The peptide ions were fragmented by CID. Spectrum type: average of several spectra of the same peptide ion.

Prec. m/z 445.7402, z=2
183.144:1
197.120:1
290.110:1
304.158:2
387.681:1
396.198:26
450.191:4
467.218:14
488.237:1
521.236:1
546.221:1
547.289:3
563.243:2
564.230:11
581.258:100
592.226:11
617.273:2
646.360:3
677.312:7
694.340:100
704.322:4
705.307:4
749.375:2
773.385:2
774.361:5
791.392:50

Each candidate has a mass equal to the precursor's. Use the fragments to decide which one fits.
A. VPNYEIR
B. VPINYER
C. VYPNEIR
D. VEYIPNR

B, VPINYER. Matched b and y fragment ions: 3 for A, 6 for B, 2 for C and 2 for D.

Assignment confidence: 99%
Peak annotations: 304.158 y2 | 396.198 y6^2+ | 450.191 y3-NH3 | 467.218 y3 | 488.237 int(PINY) | 563.243 y4-H2O | 564.230 y4-NH3 | 581.258 y4 | 677.312 y5-NH3 | 694.340 y5 | 773.385 y6-H2O | 774.361 y6-NH3 | 791.392 y6